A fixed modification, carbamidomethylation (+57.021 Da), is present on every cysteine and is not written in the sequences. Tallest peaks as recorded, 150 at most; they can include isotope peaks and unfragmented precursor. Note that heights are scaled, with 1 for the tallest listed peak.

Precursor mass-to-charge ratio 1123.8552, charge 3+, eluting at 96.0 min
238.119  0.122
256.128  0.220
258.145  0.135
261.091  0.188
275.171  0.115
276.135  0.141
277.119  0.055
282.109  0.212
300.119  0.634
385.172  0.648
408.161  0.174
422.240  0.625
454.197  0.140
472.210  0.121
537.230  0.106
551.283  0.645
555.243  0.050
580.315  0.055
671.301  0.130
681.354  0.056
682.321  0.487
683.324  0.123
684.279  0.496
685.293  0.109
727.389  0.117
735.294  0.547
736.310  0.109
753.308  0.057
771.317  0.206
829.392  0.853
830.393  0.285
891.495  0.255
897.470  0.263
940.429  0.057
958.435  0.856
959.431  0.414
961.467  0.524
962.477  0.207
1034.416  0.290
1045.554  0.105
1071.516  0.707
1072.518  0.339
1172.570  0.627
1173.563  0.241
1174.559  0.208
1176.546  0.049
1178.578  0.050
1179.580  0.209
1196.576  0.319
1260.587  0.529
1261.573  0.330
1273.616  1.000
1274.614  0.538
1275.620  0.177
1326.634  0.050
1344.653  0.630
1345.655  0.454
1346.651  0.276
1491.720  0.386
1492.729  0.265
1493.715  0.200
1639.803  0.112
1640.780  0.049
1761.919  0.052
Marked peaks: 275.171 -> y2, 422.240 -> y3, 551.283 -> y4, 682.321 -> y5, 829.392 -> y6, 958.435 -> y7, 1071.516 -> y8, 1172.570 -> y9, 1273.616 -> y10, 1344.653 -> y11, 1491.720 -> y12, 961.467 -> b8, 1260.587 -> b11, 258.145 -> y2-NH3, 940.429 -> y7-H2O, 1326.634 -> y11-H2O, 897.470 -> b8-CH4SO, 1196.576 -> b11-CH4SO, 238.119 -> internal PSA-H2O, 256.128 -> internal PSA, 261.091 -> internal ME, 276.135 -> internal FQ, 277.119 -> internal EF, 282.109 -> internal PSD-H2O, 300.119 -> internal PSD, 385.172 -> internal PSAE, 408.161 -> internal EFM, 555.243 -> internal PSDPSA, 683.324 -> y5 isotope, 830.393 -> y6 isotope, 959.431 -> y7 isotope, 962.477 -> b8 isotope, 1072.518 -> y8 isotope, 1173.563 -> y9 isotope, 1174.559 -> y9 2nd isotope, 1274.614 -> y10 isotope, 1275.620 -> y10 2nd isotope, 1345.655 -> y11 isotope, 1346.651 -> y11 2nd isotope, 1492.729 -> y12 isotope
Best candidate: LIKNEESM[+15.9949]PSDPSAESFFATTLEFMEFQK [firm, 99%]
Modifications: oxidation on M8
Mass error: -0.9 ppm
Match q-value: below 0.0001
Measured neutral mass: 3368.544 Da
Stretches of unproven order: L1-M8, P9-D11, P12-F17, Q28-K29

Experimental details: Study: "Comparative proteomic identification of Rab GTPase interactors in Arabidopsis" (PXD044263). The sample was sourced from Arabidopsis thaliana. Liquid-grown seedling roots treated with NAA; DTSSP crosslinking, microsome solubilisation in CHAPS, anti-GFP magnetic bead co-IP; short SDS-PAGE, in-gel trypsin digestion; C18 nanoLC 60 min gradient, Q Exactive HF, top-12 HCD. Sample conditions: strain: Col-0; material: roots; treatment: naphthyl acetic acid; dose: 5 µM; time: 3 days after treatment (17 days growth); medium: 0.3x Murashige and Skoog, 1% sucrose, liquid; extract: anti-GFP co-immunoprecipitation of crosslinked microsomes. For digestion, trypsin was used.